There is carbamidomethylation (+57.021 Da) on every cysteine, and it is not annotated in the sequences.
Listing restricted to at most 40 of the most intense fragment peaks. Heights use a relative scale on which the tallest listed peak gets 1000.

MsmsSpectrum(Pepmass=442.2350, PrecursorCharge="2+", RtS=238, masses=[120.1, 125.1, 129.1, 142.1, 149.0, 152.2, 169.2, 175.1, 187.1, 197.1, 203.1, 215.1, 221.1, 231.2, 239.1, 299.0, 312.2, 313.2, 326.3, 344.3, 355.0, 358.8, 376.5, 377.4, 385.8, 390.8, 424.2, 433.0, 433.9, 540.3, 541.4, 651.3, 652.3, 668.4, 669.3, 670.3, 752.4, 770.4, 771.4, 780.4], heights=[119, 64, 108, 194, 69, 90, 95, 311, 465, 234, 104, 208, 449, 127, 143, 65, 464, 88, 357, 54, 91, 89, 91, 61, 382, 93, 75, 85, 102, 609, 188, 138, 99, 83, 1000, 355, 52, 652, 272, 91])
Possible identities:
- LTQ(deam)VEHR	very high
PTMs: deamidation on Q3 | Calculated monoisotopic mass: 882.4559 Da | Precursor mass error: -0.5 ppm | Matched intensity: 69% | Bonds covered: 5 of 6 | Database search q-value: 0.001 | Residues the ladder does not order: V4-E5
Explained peaks:
175.1 → y_1+
312.2 → y_2+
540.3 → y_4+
669.3 → y_5+
770.4 → y_6+
385.8 → y_6++
215.1 → b_2+
344.3 → b_3+
424.2 → y_3-NH3+
651.3 → y_5-H2O+
752.4 → y_6-H2O+
197.1 → b_2-H2O+
187.1 → a_2+
326.3 → b_3-H2O+ or y_5-H2O++
541.4 → y_4+ iso1
670.3 → y_5+ iso1
771.4 → y_6+ iso1

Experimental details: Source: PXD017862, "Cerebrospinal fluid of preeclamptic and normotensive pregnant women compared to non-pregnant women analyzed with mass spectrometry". Origin (species): Homo sapiens. Conditions of this sample: material: cerebrospinal fluid; clinical group: non-pregnant. Enzymatic digestion was performed using trypsin. Acquisition: HCD on Orbitrap Fusion Lumos. MS2 resolution: low (0.5 m/z tolerance).